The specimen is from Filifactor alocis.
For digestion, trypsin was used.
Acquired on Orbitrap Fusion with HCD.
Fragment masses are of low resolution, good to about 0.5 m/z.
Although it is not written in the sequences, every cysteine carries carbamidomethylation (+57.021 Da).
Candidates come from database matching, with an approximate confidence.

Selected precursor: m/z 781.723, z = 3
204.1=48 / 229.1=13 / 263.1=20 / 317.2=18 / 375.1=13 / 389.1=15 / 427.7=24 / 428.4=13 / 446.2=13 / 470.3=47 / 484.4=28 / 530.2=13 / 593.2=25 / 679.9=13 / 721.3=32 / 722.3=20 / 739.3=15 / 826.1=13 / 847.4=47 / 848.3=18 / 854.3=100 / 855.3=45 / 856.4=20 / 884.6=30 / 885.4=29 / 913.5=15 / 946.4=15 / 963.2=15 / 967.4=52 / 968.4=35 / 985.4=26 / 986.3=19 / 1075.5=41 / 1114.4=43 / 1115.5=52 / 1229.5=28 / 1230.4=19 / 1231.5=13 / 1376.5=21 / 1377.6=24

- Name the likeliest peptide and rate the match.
  LGRPSVEDIFDETYQFEIGK [0.99]

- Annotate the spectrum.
  204.1: y2
317.2: y3
427.7: b8++
446.2: y4
484.4: b9++
593.2: y5
679.9: b12++ or y11-H2O++
721.3: y6
739.3: b7
854.3: b8
855.3: b8 iso1
967.4: b9
968.4: b9 iso1
985.4: y8
986.3: y8 iso1
1114.4: y9
1115.5: y19++
1229.5: y10 or b11
1376.5: y11

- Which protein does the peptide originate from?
  Transketolase, pyridine binding domain protein (HMPREF0389_01124, D6GQZ6), residues 161 to 180.

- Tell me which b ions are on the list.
  b7, b8 and b9.